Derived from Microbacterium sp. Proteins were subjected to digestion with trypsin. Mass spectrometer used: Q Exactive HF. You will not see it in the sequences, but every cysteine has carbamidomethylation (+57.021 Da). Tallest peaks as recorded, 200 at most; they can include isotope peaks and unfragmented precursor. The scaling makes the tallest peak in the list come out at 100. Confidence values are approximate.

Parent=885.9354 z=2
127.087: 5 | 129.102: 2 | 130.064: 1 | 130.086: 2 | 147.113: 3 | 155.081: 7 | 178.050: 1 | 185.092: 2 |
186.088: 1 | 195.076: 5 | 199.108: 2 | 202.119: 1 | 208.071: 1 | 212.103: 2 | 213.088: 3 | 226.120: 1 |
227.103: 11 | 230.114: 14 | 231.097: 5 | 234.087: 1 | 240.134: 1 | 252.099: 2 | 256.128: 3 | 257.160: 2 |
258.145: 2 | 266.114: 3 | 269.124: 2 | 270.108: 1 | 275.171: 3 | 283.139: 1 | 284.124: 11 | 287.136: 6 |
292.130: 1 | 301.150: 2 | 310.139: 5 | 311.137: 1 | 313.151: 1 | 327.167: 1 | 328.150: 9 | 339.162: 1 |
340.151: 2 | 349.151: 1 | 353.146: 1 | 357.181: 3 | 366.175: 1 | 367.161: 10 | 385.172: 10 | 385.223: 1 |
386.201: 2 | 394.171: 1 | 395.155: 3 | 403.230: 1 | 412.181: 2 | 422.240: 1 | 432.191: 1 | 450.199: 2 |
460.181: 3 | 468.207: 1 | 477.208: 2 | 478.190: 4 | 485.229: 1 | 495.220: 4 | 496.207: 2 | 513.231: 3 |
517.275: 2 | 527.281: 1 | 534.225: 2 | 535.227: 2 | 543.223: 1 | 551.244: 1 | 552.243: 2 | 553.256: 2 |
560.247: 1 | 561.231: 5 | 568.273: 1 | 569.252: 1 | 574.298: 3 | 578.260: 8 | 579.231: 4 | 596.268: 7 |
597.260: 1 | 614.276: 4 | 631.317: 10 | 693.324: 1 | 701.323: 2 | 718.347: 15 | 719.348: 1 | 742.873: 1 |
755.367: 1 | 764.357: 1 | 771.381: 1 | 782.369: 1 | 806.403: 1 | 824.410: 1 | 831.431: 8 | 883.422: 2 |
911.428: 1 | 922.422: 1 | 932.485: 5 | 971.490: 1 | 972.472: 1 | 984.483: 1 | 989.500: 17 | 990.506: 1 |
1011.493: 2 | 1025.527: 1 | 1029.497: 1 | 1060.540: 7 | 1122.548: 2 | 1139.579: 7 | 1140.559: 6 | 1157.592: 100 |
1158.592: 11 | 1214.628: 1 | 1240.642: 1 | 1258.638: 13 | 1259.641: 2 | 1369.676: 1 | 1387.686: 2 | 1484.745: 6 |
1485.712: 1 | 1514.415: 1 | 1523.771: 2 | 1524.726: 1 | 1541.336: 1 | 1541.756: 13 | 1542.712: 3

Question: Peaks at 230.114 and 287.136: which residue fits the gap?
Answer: The spacing comes out at 57.022. That corresponds to glycine (G), residue mass 57.021.

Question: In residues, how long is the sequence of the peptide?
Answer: Peptide length = 18 residues.

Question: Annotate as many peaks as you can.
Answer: y12 at 1157.59, y10 at 989.50, y7 at 718.35, b2 at 230.11, y16 at 1541.76, y13 at 1258.64, GPE internal at 284.12, PE internal at 227.10, y12 M+1 at 1158.59, GPET internal at 385.17, y6 at 631.32, b4-NH3 at 367.16, PET internal at 328.15, y8 at 831.43, b6-H2O at 596.27, GP internal at 155.08, y12-H2O at 1139.58, y11 at 1060.54, b12 at 1140.56, b3 at 287.14, y15 at 1484.75, PET-H2O internal at 310.14, GP-CO internal at 127.09, y9 at 932.49, ET internal at 231.10, b6 at 614.28, b5-H2O at 495.22, GPE-H2O internal at 266.11, y5 at 574.30, b2-NH3 at 213.09, y1 at 147.11, b5 at 513.23, y2 at 275.17, y14 at 1387.69, b2-H2O at 212.10, TP internal at 199.11, y1-H2O at 129.10, b12-H2O at 1122.55, y13 M+1 at 1259.64, y4 at 517.28, y3-NH3 at 386.20, y2-H2O at 257.16, QGPE internal at 412.18, y7-NH3 at 701.32, b3-H2O at 269.12, y2-NH3 at 258.15, b5-NH3 at 496.21, y1-NH3 at 130.09, TPAG internal at 327.17, y3 at 403.23, y10 M+1 at 990.51, y16²⁺ at 771.38, b10-H2O at 922.42, y3-H2O at 385.22, a2 at 202.12, y10-NH3 at 972.47, y16-NH3 at 1524.73, y7 M+1 at 719.35, b8 at 782.37, PAG internal at 226.12, b4-H2O at 366.18, y10-H2O at 971.49, b8-H2O at 764.36, QG internal at 186.09, y14-H2O at 1369.68, y13-H2O at 1240.64, PAGTLS internal at 527.28, b3-NH3 at 270.11, y15²⁺ at 742.87, b7-H2O at 693.32, QGP internal at 283.14

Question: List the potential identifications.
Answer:
* TQGPETPAGTLSGGNQQK	near certain, 99%

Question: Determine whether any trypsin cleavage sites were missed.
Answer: No site was missed.